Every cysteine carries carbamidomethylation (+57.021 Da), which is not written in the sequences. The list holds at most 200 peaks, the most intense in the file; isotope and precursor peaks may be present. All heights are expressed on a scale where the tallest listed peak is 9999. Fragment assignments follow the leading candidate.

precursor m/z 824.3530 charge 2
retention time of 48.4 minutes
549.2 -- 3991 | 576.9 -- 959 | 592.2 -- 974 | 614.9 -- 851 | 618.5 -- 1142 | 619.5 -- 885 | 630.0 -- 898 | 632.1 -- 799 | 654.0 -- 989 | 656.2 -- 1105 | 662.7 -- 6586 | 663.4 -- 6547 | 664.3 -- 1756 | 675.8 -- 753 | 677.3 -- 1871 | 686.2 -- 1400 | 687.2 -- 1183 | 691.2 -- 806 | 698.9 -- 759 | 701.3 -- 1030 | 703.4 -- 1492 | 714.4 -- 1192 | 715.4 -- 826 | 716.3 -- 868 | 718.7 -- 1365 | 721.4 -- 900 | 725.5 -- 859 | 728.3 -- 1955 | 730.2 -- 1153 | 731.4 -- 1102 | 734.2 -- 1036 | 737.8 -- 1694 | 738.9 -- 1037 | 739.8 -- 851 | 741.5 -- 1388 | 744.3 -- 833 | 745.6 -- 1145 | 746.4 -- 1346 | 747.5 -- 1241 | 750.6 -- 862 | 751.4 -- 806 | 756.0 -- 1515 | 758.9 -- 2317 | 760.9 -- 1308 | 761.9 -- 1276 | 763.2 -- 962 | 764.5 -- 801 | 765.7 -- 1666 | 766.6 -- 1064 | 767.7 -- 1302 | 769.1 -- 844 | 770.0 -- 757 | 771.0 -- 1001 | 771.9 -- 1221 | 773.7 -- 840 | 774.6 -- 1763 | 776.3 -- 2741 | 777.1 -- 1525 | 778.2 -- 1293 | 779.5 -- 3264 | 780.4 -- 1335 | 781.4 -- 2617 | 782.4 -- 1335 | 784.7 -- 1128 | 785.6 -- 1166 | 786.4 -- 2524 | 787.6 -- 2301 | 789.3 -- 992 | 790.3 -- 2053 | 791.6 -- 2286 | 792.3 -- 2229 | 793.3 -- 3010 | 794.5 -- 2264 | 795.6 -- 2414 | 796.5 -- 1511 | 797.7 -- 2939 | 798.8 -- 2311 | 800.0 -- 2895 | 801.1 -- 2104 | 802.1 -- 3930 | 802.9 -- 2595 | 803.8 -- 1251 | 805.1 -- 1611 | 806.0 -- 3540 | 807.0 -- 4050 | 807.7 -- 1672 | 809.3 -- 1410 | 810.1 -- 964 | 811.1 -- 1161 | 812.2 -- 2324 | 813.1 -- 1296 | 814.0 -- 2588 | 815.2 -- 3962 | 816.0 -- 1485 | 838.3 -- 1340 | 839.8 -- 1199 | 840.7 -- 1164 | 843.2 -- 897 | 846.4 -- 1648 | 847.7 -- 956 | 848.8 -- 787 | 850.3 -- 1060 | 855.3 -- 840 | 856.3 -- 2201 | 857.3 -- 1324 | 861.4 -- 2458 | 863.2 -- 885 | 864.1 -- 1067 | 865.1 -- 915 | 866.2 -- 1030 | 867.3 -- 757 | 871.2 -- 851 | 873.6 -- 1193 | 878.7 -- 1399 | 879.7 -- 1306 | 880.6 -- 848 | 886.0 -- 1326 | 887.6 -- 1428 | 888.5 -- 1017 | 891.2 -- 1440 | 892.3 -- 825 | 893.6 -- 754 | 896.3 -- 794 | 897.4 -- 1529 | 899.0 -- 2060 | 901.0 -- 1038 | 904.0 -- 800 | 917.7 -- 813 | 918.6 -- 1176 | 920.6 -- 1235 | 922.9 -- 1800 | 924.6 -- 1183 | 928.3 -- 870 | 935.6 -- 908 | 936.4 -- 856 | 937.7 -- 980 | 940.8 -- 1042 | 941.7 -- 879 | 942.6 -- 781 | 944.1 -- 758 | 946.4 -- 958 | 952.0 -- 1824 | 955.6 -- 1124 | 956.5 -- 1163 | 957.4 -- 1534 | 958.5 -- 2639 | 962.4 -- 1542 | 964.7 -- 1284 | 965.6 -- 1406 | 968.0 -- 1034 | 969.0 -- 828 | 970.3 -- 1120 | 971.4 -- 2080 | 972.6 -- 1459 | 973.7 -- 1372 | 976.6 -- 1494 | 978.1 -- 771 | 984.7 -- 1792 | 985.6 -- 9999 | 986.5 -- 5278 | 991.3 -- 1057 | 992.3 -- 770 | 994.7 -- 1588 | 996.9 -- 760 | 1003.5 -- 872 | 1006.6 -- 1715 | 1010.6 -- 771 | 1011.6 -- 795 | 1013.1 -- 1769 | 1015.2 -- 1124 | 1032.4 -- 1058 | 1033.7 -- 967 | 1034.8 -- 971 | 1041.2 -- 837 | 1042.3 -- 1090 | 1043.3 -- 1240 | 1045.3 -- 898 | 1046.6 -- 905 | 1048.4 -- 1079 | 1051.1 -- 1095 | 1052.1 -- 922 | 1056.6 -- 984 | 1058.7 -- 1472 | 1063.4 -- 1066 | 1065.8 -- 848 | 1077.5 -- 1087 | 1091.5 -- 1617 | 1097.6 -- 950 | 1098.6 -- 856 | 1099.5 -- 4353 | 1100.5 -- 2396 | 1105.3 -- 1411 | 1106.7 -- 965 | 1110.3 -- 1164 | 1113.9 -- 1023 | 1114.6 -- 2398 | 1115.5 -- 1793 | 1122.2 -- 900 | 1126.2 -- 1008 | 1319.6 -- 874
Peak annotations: 549.2 y5+, 677.3 y6+, 792.3 y7+, 962.4 y9+, 1091.5 y10+, 1319.6 y12+, 686.2 b6+, 856.3 b8+, 971.4 b9+, 1099.5 b10+, 815.2 precursor-H2O++, 857.3 b8+ M+1, 972.6 b9+ M+1, 1100.5 b10+ M+1
Ranked matches:
- SQLPMEGLDQPSCDA - 0.90
Elemental formula: C66H106N18O27S2
Monoisotopic mass: 1646.6916 Da
Explained intensity: 10%
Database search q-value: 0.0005
Protein match: Serine/threonine-protein kinase MRCK beta (Cdc42bpb, Q7TT50)
Protein positions: 1699-1713
Observed mass: 1646.691 Da
Residues whose order the peaks leave open: S1-L3, P4-M5, G7-L8, P11-A15

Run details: The sample was prepared from Mus musculus. Sample details: material: pulmonary artery smooth muscle cells; treatment: hypoxia. The digesting enzyme was trypsin. Instrument | Orbitrap Fusion ETD. Fragment tolerance: 0.5 m/z.